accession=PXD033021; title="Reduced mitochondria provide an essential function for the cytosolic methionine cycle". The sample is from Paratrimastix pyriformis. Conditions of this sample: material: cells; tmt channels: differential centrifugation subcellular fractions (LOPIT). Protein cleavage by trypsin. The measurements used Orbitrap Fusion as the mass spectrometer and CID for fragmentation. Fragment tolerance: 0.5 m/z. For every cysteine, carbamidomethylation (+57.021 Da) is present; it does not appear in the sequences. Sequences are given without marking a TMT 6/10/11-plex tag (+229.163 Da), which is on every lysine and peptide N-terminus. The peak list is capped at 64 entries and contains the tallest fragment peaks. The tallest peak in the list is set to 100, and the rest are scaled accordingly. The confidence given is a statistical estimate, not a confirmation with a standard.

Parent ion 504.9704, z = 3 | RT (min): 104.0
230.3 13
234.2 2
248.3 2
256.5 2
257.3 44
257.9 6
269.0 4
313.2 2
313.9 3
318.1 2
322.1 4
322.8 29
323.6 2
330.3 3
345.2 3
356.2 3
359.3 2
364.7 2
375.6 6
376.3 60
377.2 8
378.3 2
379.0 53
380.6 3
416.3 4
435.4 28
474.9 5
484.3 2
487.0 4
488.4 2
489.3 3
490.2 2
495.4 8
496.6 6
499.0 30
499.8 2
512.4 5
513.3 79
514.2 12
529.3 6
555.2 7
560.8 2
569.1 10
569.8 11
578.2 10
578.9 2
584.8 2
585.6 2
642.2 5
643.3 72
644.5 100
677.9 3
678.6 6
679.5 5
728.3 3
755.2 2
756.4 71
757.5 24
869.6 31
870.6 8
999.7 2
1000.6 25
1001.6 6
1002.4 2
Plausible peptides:
  DALNILMHK (0.99)
Mods: only the fixed ones | Elemental formula: C62[13C]8H119N15[15N]2O17S | Calculated monoisotopic mass: 1511.8900 Da | Share of listed intensity explained: 75% | Bond coverage: 8 of 8 | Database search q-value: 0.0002 | From protein: Trafficking protein particle complex subunit 8 (PAPYR_5739, A0ABQ8UJE2) | Position in protein: 169-177 | Taxon: Paratrimastix pyriformis | Measured neutral mass: 1511.889 Da
Ion assignments: {"y2++": 257.3, "b4-H2O++": 313.2, "b1": 345.2, "y1-NH3": 359.3, "y1": 376.3, "y1 iso1": 377.2, "b5++": 379.0, "b2": 416.3, "b6++": 435.4, "y2-H2O": 495.4, "parent-H2O+++": 499.0, "y2": 513.3, "y2 iso1": 514.2, "b3": 529.3, "b8++": 569.8, "b4": 643.3, "y3": 644.5, "b5": 756.4, "b6": 869.6, "b7": 1000.6, "b7 iso1": 1001.6}